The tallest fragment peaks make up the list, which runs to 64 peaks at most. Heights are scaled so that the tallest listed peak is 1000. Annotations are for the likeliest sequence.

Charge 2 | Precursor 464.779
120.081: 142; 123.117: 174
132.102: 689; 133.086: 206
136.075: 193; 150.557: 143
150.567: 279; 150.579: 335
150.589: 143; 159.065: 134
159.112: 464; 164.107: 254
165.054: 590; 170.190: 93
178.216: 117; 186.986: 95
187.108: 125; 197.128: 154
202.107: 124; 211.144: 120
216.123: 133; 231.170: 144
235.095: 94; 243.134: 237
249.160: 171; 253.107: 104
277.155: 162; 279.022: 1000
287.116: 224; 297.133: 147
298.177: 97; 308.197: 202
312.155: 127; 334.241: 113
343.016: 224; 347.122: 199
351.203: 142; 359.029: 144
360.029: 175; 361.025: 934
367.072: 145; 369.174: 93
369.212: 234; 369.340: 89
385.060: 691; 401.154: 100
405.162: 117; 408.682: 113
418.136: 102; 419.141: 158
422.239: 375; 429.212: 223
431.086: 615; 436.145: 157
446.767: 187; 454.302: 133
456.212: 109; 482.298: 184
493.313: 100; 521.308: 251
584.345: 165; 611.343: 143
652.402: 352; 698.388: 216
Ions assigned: [(132.102, "y1"), (136.075, "imm(Y)"), (231.170, "y2"), (249.160, "a2"), (277.155, "b2"), (584.345, "b5"), (652.402, "y6"), (698.388, "b6")]
Best match: IYPPINVL
Confidence in the match: 0.90
Modified residues: none; Backbone bonds with an ion: 4 of 7

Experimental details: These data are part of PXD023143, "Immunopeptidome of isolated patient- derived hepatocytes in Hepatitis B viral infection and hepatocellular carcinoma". Sampled organism(s): Homo sapiens. Experimental condition: extract: HLA-I bound peptides (immunoprecipitation). The samples were not digested with a protease. The mass spectrometer used was Orbitrap Fusion Lumos, with HCD as the fragmentation method.